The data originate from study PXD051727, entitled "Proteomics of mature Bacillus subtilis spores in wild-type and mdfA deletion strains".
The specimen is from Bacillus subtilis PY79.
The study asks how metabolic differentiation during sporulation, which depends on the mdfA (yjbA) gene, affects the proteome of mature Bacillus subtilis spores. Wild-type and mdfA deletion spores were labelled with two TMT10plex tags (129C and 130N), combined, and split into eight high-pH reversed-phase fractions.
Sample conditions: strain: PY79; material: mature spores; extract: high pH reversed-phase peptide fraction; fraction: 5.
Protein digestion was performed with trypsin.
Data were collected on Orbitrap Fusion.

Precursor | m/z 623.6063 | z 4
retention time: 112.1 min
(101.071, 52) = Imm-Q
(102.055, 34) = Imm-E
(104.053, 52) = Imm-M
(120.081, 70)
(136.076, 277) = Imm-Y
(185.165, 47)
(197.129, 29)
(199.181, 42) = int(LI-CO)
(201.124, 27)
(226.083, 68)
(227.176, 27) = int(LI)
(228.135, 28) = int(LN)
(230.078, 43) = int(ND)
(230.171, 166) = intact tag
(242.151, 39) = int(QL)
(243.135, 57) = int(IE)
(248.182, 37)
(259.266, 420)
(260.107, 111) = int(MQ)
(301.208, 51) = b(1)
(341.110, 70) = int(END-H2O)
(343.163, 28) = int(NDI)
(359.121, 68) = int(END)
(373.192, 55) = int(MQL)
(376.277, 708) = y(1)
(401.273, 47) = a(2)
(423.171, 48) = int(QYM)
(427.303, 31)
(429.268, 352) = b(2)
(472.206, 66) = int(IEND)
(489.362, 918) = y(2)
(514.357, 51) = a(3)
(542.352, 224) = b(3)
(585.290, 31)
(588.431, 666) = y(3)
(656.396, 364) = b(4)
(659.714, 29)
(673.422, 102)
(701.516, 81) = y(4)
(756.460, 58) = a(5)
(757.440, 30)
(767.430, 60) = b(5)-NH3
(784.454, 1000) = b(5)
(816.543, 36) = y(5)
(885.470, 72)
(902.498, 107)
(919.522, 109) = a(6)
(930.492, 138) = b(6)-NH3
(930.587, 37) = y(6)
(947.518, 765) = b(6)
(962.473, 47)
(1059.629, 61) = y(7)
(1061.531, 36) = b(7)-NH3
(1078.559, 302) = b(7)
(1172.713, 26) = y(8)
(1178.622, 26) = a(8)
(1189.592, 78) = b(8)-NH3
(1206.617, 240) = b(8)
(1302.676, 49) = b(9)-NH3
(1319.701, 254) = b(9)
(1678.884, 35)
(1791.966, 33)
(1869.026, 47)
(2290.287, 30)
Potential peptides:
#1 (tmt)-AQLNQYMQLIENDIVLK(tmt) [99%]
Formula: C106[13C]8H189N25[15N]2O32S
Monoisotopic mass: 2490.3922 Da
Error: +1.6 ppm
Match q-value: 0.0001
Protein: NADH dehydrogenase (ahpF, P42974)
Protein's organism: Bacillus subtilis
Stretches of unproven order: none